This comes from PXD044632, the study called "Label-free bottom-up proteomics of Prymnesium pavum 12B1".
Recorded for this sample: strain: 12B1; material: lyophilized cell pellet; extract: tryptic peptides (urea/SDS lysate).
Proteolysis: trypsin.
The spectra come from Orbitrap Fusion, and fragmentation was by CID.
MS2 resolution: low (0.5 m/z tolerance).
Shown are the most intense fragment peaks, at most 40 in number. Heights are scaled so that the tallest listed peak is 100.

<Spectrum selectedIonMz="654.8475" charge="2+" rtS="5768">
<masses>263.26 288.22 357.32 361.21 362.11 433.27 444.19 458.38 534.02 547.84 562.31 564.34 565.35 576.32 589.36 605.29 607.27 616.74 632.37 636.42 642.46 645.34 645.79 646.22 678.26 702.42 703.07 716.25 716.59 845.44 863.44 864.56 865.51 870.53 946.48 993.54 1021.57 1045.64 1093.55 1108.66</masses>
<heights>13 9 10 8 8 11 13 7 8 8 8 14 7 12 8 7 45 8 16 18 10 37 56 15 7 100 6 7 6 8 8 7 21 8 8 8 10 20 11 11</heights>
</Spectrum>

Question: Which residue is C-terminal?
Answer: Arginine, i.e. R.

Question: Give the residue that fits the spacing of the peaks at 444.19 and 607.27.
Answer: The observed gap, 163.08, agrees with the residue mass of tyrosine (Y), 163.06.

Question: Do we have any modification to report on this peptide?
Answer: No reportable modification.

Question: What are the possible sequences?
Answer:
* VTDQYPFGLLR - almost certain

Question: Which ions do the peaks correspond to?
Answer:
y2	288.22
y7^2+	433.27
b4	444.19
y4	458.38
b5-H2O	589.36
b5	607.27
precursor-H2O^2+	645.79
y6	702.42
y7	865.51
y8	993.54
b9	1021.57
y9	1108.66

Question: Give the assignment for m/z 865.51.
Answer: You are looking at y7 at m/z 865.51, which corresponds to the last 7 residues (YPFGLLR), charge 1+.

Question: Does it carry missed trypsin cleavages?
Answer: No.